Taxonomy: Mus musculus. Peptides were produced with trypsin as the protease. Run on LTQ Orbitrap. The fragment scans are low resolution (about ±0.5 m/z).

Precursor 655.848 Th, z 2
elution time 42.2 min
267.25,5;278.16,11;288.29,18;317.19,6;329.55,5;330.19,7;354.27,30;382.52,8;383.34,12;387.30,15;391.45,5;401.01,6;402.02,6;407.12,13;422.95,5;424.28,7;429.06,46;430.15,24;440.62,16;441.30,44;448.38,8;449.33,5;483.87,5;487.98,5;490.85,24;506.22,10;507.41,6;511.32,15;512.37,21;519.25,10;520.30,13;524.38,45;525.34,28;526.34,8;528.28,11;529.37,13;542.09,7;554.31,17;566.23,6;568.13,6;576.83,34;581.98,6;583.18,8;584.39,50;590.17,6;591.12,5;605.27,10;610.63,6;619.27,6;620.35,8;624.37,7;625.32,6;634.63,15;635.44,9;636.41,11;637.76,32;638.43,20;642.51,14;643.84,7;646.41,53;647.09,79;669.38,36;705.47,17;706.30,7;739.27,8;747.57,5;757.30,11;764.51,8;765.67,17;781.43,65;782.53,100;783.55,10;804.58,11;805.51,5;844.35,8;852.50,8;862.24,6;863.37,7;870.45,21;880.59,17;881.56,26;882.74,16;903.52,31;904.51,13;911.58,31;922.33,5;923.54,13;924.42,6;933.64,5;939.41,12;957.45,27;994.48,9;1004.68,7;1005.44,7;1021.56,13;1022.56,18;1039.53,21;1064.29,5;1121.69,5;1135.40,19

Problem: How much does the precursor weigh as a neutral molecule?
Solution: It comes to 1309.681 Da, via (m/z − 1.00728) × 2.

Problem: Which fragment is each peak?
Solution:
267.25  y(2)
354.27  y(3)
441.30  y(4)
554.31  y(5)
669.38  y(6)
782.53  y(7)
911.58  y(8)
1039.53  y(9)
520.30  y(9)(2+)
576.83  y(10)(2+)
620.35  y(11)(2+)
529.37  b(5)
642.51  b(6)
757.30  b(7)
870.45  b(8)
957.45  b(9)
424.28  y(4)-NH3
764.51  y(7)-H2O
1021.56  y(9)-H2O
1022.56  y(9)-NH3
511.32  b(5)-H2O
512.37  b(5)-NH3
624.37  b(6)-H2O
852.50  b(8)-H2O
647.09  prec-H2O(2+)
783.55  y(7) M+1

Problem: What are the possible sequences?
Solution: ASLQELDLSSNK(+6)
Estimated confidence: confident
Alternatives: n/a

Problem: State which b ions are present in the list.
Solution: b5, b6, b7, b8 and b9.

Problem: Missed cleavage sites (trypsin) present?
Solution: There are none.